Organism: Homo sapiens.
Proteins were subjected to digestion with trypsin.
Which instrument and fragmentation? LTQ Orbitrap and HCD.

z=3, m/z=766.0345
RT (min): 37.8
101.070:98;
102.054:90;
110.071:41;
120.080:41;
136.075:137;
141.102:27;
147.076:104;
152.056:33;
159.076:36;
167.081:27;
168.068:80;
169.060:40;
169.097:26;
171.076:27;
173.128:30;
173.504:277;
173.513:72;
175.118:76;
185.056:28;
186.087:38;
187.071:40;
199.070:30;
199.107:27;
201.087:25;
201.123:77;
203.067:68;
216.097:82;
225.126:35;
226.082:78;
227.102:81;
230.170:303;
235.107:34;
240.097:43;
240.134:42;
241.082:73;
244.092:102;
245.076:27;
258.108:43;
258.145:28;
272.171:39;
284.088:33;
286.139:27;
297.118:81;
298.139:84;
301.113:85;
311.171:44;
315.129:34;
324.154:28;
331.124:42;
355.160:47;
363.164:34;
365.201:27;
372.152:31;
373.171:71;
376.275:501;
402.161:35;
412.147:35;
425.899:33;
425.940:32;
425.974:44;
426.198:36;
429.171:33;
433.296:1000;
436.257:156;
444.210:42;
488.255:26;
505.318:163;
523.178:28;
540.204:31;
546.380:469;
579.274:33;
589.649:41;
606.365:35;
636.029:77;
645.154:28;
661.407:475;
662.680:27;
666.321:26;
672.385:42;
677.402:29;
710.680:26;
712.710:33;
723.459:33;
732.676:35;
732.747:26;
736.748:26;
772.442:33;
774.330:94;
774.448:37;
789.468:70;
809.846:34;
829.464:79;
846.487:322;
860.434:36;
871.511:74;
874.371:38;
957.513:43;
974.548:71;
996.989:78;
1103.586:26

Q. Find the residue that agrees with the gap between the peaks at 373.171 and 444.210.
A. The separation is 71.039, consistent with alanine (A) at residue mass 71.037.

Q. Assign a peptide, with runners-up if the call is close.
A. DSLGAYASQDANEQGQDLGK(+229.16) 99%

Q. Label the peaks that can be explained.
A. 376.28 = y1+, 433.30 = y2+, 546.38 = y3+, 661.41 = y4+, 789.47 = y5+, 846.49 = y6+, 974.55 = y7+, 1103.59 = y8+, 203.07 = b2+, 373.17 = b4+, 444.21 = b5+, 772.44 = y5-NH3+, 829.46 = y6-NH3+, 957.51 = y7-NH3+, 185.06 = b2-H2O+, 298.14 = b3-H2O+, 355.16 = b4-H2O+, 426.20 = b5-H2O+, 159.08 = AS internal, 173.13 = SL-CO internal, 186.09 = AN internal, 187.07 = DA internal, 201.12 = SL internal, 216.10 = SQ internal, 235.11 = AY internal, 240.10 = EQ-H2O internal, 240.13 = SLG-H2O internal, 244.09 = QD internal, 258.11 = EQ internal, 258.15 = SLG internal, 286.14 = DLG internal, 301.11 = DAN internal, 315.13 = QDA internal, 331.12 = SQD internal, 363.16 = GAYA internal, 372.15 = NEQ internal, 402.16 = ASQD internal, 429.17 = QDAN internal, 101.07 = immonium Q, 102.05 = immonium E, 136.08 = immonium Y, 230.17 = tag ion

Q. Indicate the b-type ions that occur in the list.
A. b2, b4 and b5.

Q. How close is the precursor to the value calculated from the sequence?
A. Theoretical m/z = 766.0345, thus error = -0.1 ppm.

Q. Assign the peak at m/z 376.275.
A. The signal at m/z 376.275 is annotated y1+: the last residue (K), charge 1+.

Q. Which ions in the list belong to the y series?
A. y1, y2, y3, y4, y5, y6, y7 and y8.